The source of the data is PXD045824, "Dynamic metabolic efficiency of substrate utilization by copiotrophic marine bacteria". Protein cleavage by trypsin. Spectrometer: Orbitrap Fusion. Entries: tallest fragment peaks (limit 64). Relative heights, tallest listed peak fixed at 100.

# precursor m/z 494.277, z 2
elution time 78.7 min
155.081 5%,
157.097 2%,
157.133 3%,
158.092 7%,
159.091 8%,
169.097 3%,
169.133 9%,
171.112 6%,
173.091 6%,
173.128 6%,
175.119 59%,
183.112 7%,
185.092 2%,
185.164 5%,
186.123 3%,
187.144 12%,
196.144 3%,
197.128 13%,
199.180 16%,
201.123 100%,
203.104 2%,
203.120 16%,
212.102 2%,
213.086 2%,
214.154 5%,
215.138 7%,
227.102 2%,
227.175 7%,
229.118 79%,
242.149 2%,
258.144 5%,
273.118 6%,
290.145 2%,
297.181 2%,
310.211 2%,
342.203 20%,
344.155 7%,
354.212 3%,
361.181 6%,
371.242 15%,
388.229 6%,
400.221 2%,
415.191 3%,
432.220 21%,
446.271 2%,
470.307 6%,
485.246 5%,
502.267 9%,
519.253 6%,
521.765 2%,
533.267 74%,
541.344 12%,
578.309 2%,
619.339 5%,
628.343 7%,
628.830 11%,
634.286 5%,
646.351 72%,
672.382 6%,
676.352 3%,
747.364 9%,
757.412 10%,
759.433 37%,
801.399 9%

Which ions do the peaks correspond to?
155.081	int(TA-18)
158.092	y1-17
173.091	int(TA)
175.119	y1
187.144	int(LT-28)
197.128	int(LT-18)
199.180	int(LL-28)
201.123	a2
215.138	int(LT)
227.175	int(LL)
229.118	b2
273.118	y2-17
290.145	y2
342.203	b3
344.155	y3-17
361.181	y3
415.191	y4-17
432.220	y4
533.267	y5
628.343	y6-18
646.351	y6
759.433	y7

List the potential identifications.
DLLLTAADR
Estimated probability: 99%

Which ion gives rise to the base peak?
The ion at m/z 201.123 is a2, corresponding to the first 2 residues (DL), charge 1+, minus CO.

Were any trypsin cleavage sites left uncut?
No.

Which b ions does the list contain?
b2 and b3.

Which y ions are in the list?
y1, y2, y3, y4, y5, y6 and y7.